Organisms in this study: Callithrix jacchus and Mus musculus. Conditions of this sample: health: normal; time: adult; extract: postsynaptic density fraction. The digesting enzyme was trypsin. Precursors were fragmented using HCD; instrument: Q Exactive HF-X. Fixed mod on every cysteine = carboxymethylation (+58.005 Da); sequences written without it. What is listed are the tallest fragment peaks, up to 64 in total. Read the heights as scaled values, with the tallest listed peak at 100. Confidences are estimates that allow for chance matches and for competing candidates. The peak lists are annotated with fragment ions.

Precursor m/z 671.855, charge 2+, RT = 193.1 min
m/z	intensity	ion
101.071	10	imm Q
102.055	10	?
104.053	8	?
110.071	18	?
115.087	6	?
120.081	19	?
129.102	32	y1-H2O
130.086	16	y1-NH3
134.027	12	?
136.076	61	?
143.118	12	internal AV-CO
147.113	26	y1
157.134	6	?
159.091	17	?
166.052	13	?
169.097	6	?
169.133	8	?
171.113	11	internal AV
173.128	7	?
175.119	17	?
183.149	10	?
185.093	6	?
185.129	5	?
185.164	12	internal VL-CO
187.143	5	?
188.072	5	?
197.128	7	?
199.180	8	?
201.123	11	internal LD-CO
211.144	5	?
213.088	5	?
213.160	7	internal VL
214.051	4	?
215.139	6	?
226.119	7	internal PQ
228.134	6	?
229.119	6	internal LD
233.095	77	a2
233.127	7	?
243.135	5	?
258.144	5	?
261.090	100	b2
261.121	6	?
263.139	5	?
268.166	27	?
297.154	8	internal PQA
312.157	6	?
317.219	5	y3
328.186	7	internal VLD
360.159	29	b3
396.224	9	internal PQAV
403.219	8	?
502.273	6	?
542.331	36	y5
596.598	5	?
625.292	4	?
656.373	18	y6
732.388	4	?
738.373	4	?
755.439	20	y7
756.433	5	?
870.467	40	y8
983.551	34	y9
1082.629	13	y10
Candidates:
- VCVLDVNPQAVK (0.99)
Mods: only the fixed ones
Calculated monoisotopic mass: 1341.6962 Da
Intensity explained: 59%
Bonds covered: 8 of 11
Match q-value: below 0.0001
Residues the ladder does not order: V1-C2, P8-Q9, A10-V11